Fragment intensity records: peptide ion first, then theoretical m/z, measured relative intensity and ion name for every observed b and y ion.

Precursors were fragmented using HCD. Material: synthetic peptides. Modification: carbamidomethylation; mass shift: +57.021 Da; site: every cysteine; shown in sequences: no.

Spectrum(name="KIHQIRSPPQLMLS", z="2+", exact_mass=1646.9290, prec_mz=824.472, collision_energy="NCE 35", x=[110.071, 219.134, 242.186, 350.174, 480.791, 507.304, 593.346, 620.388, 649.888, 703.882, 715.408, 771.951, 776.489, 785.423, 863.521, 1028.556, 1141.640, 1185.685, 1269.698, 1298.769, 1406.757], RelativeIntensity=[25, 15, 5, 3, 14, 5, 100, 5, 83, 6, 46, 14, 11, 10, 9, 9, 11, 10, 10, 7, 6], annotation=["imm. H", "y2", "b2", "y3", "b8^2", "b4", "b10^2", "b5", "b11^2", "y12^2", "b12^2", "b13^2", "b6", "y7", "b7", "y9", "y10", "b10", "y11", "b11", "y12"])

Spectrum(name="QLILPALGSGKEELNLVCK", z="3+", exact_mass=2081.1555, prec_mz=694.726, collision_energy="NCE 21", x=[147.113, 242.150, 307.143, 355.234, 406.212, 468.318, 595.316, 633.339, 638.832, 667.343, 723.885, 746.423, 759.403, 807.930, 864.472, 921.014, 977.556, 1004.508], RelativeIntensity=[1, 10, 2, 6, 1, 2, 1, 1, 1, 10, 3, 1, 3, 100, 19, 28, 2, 1], annotation=["y1", "b2", "y2", "b3", "y3", "b4", "y10^2", "y5", "y11^2", "y12^2", "y13^2", "y6", "y14^2", "y15^2", "y16^2", "y17^2", "y18^2", "y8"])

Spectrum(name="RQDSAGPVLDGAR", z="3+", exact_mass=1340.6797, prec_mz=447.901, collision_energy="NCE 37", x=[175.119, 200.601, 244.117, 246.156, 279.635, 285.167, 303.178, 308.146, 356.672, 364.208, 400.194, 418.204, 487.226, 531.289, 558.263, 615.284, 630.357, 712.337, 727.410, 784.431, 811.406], RelativeIntensity=[13, 1, 1, 1, 1, 3, 54, 1, 1, 3, 14, 28, 15, 50, 9, 100, 19, 1, 6, 8, 8], annotation=["y1", "b3^2", "b4^2", "y2", "b5^2", "b2", "y3", "b6^2", "b7^2", "y7^2", "b3", "y4", "b4", "y5", "b5", "b6", "y6", "b7", "y7", "y8", "b8"])

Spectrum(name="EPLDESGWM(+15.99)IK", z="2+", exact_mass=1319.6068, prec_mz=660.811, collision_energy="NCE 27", x=[147.113, 227.103, 260.197, 340.187, 369.186, 407.232, 433.707, 455.214, 491.221, 547.763, 584.256, 593.312, 596.289, 650.333, 737.365, 866.408, 981.435, 1061.424, 1094.519], RelativeIntensity=[22, 5, 19, 2, 2, 27, 1, 3, 1, 10, 2, 15, 25, 64, 100, 54, 60, 2, 22], annotation=["y1", "b2", "y2", "b3", "y6^2", "y3", "y7^2", "b4", "y8^2", "y9^2", "b5", "y4", "y10^2", "y5", "y6", "y7", "y8", "b9", "y9"])

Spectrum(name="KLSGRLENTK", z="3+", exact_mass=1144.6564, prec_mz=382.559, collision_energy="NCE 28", x=[147.113, 248.160, 362.203, 452.746, 491.246, 500.283, 509.288, 817.453, 904.485], RelativeIntensity=[13, 5, 3, 64, 4, 10, 100, 5, 7], annotation=["y1", "y2", "y3", "y8^2", "y4", "b9^2", "y9^2", "y7", "y8"])

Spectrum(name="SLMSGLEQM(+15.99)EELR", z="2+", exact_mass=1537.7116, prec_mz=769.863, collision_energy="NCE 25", x=[175.119, 201.123, 288.203, 332.164, 417.246, 419.196, 476.217, 532.258, 546.288, 560.769, 589.301, 604.285, 669.805, 693.324, 718.344, 726.347, 821.382, 846.403, 950.425, 993.438, 1063.509, 1120.530, 1122.481, 1207.562, 1251.523, 1338.603, 1364.607], RelativeIntensity=[17, 49, 14, 19, 10, 17, 9, 4, 14, 5, 15, 41, 100, 23, 10, 4, 43, 4, 91, 3, 26, 60, 3, 83, 4, 21, 3], annotation=["y1", "b2", "y2", "b3", "y3", "b4", "b5", "y8^2", "y4", "y9^2", "b6", "y10^2", "y11^2", "y5", "b7", "y12^2", "y6", "b8", "y7", "b9", "y8", "y9", "b10", "y10", "b11", "y11", "b12"])

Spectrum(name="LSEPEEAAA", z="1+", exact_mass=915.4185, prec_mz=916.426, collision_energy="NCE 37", x=[161.092, 201.123, 232.129, 330.166, 361.172, 587.267, 685.304, 756.341], RelativeIntensity=[75, 62, 13, 29, 23, 100, 11, 6], annotation=["y2", "b2", "y3", "b3", "y4", "y6", "b6", "b7"])

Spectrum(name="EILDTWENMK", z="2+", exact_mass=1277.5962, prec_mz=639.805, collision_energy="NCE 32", x=[147.113, 243.134, 278.153, 392.196, 521.239, 707.318, 808.366, 923.393, 1036.477], RelativeIntensity=[35, 63, 14, 39, 41, 55, 78, 100, 93], annotation=["y1", "b2", "y2", "y3", "y4", "y5", "y6", "y7", "y8"])

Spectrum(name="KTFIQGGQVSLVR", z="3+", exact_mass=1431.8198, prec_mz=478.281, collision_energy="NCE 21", x=[175.119, 230.150, 237.655, 274.187, 287.190, 309.684, 338.195, 351.219, 366.706, 377.218, 379.730, 387.271, 408.240, 430.735, 472.270, 474.303, 480.269, 490.302, 523.785, 528.812, 573.372, 580.327, 618.361, 675.382, 701.430, 732.404, 758.452, 815.473, 860.462, 943.532, 959.531, 1046.563], RelativeIntensity=[4, 3, 8, 11, 12, 9, 8, 3, 6, 5, 2, 16, 2, 16, 14, 100, 8, 22, 4, 2, 48, 1, 13, 4, 7, 12, 2, 13, 38, 1, 4, 1], annotation=["y1", "b2", "y4^2", "y2", "y5^2", "b5^2", "b6^2", "y6^2", "b7^2", "b3", "y7^2", "y3", "y8^2", "b8^2", "y9^2", "y4", "b9^2", "b4", "b10^2", "y10^2", "y5", "b11^2", "b5", "b6", "y6", "b7", "y7", "y8", "b8", "y9", "b9", "b10"])

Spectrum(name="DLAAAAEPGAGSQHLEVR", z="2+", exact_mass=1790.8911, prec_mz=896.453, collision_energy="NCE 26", x=[175.119, 229.118, 274.187, 300.155, 371.193, 403.230, 442.230, 513.267, 516.314, 527.275, 575.802, 640.323, 642.309, 653.373, 675.842, 711.360, 739.362, 746.879, 781.432, 782.397, 796.384, 838.939, 867.421, 868.464, 924.442, 925.485, 996.522, 1053.544, 1139.533, 1150.596, 1276.592, 1279.639, 1350.676, 1389.676, 1421.713, 1492.750], RelativeIntensity=[4, 7, 6, 20, 24, 4, 28, 28, 3, 1, 33, 7, 27, 4, 7, 10, 1, 12, 2, 8, 1, 3, 2, 2, 1, 10, 2, 4, 1, 100, 1, 13, 8, 1, 3, 1], annotation=["y1", "b2", "y2", "b3", "b4", "y3", "b5", "b6", "y4", "y10^2", "y11^2", "y12^2", "b7", "y5", "y13^2", "y14^2", "b8", "y15^2", "y6", "y16^2", "b9", "y17^2", "b10", "y7", "b11", "y8", "y9", "y10", "b13", "y11", "b14", "y12", "y13", "b15", "y14", "y15"])